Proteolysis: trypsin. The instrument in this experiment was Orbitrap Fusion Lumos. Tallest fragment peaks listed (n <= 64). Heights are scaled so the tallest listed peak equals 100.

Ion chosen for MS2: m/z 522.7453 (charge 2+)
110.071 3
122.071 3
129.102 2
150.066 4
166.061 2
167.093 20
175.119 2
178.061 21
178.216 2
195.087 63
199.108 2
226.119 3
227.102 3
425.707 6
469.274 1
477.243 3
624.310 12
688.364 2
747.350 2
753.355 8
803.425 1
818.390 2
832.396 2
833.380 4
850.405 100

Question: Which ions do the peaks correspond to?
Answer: 110.071 = imm. H | 167.093 = a2 | 175.119 = y1 | 195.087 = b2 | 199.108 = internal PE-CO | 227.102 = internal PE | 425.707 = y7^2+ | 477.243 = y4 | 624.310 = y5 | 753.355 = y6 | 832.396 = y7-H2O | 833.380 = y7-NH3 | 850.405 = y7

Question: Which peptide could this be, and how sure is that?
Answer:
1. GHPEFSTNR (prob. 99%)

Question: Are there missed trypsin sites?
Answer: No.

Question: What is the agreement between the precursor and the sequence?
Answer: Against the calculated m/z of 522.7465, the error is -2.3 ppm.

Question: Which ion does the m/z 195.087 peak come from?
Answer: Ion: b2. m/z: 195.087. Corresponds to the first 2 residues (GH), charge 1+.